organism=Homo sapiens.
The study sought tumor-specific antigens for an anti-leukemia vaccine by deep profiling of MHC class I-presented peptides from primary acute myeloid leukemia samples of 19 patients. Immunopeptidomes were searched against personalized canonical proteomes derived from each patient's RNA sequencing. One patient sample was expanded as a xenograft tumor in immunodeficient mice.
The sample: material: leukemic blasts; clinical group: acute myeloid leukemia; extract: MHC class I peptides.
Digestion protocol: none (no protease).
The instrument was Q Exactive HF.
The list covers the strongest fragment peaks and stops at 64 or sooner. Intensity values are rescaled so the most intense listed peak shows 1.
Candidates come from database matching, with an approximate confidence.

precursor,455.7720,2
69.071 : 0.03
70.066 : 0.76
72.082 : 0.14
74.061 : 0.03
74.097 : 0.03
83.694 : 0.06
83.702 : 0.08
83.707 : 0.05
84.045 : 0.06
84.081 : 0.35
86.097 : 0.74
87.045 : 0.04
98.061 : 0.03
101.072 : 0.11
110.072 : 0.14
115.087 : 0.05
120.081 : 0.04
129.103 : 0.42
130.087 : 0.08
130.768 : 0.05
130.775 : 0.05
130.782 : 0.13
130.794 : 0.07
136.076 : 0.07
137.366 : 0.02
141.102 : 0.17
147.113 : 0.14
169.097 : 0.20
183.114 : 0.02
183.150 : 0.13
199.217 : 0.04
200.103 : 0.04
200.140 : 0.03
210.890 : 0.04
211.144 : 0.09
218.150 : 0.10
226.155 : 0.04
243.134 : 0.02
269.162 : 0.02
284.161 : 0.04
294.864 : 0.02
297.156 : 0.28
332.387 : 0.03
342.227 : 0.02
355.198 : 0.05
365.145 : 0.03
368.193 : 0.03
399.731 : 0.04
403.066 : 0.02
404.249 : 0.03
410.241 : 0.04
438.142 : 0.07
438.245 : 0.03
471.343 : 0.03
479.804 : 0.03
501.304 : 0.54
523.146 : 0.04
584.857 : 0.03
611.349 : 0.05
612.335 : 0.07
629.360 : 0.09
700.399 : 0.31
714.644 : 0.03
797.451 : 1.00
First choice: IPAQPSVAK
Confidence: confident, 99%
Mass error: +1.2 ppm; Explained intensity: 79%; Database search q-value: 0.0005; Protein's organism: Homo sapiens; Measured neutral mass: 909.529 Da
Interpreted peaks:
70.066,Imm-P
72.082,Imm-V
84.045,Imm-Q-17
84.081,Imm-K-17
86.097,Imm-L/I
101.072,Imm-Q
129.103,y1-18
130.087,y1-17
141.102,int. PA-28
147.113,y1
169.097,int. PA
183.150,a2
200.103,int. AQ
200.140,y2-18
211.144,b2
218.150,y2
284.161,int. PSV
297.156,int. PAQ
355.198,int. PSVA
404.249,y4
410.241,b4
501.304,y5
611.349,y6-18
612.335,y6-17
629.360,y6
700.399,y7
797.451,y8